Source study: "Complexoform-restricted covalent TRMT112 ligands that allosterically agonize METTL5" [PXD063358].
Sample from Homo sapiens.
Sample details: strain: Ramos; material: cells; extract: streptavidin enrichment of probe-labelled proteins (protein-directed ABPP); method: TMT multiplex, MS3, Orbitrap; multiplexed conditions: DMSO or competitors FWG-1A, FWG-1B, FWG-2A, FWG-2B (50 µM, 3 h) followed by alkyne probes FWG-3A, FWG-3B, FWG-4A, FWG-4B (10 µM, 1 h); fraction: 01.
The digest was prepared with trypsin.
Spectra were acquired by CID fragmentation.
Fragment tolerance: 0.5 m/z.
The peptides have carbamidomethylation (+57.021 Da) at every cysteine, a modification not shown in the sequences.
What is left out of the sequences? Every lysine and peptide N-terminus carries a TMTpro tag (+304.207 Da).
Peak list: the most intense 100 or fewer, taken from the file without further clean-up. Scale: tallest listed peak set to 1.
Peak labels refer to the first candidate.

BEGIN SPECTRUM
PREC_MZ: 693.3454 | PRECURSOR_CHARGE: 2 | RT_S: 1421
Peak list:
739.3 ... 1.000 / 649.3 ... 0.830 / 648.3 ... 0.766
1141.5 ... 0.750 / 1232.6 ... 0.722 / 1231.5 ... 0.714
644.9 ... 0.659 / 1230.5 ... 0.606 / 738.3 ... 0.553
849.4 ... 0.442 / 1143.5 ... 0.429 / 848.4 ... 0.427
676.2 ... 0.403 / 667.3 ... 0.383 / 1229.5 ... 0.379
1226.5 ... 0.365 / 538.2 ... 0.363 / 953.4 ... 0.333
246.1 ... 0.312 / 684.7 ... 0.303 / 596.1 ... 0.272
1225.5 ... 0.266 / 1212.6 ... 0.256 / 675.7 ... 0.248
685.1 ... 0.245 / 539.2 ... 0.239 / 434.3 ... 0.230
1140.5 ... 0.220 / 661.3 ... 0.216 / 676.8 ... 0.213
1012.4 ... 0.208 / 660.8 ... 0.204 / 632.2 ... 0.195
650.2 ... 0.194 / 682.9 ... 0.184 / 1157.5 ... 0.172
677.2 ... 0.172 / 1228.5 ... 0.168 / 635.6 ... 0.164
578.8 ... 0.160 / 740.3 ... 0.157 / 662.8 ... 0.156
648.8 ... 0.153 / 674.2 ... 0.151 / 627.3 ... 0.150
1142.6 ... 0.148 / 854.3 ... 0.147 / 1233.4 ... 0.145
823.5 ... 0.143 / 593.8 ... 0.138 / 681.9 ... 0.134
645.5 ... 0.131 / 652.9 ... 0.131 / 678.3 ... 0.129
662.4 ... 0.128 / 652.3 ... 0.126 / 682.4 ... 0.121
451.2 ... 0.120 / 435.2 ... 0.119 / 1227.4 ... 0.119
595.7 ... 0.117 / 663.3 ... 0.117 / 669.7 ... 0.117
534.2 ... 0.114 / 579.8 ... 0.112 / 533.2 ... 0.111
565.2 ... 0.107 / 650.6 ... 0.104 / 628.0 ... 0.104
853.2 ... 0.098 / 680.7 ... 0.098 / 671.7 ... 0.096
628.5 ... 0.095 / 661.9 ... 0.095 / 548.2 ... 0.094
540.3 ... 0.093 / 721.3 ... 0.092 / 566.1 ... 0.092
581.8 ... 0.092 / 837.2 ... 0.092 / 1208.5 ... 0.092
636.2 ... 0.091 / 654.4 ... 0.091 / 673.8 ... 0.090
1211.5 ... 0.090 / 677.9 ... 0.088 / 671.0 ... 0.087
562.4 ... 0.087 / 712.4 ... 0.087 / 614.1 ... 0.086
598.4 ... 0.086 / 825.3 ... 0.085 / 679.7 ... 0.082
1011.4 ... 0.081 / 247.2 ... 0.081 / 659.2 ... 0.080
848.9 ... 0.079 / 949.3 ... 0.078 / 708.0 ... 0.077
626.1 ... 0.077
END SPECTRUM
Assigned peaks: y2 +AR 246.1, y4 +YE 538.2, y5 +E 667.3, y6 +A 738.3, y7 +D 853.2, b1 +E 434.3, b2 +V 533.2, b3 +D 648.3, b5 +AE 848.4, b6 +Y 1011.4, b7 +E 1140.5, b8 +A 1211.5, y6-17 721.3
Sequence: EVDAEYEAR (confident)
Elemental formula: C53[13C]7H93N13[15N]2O22
Monoisotopic mass: 1384.6795 Da
Precursor error: -2.4 ppm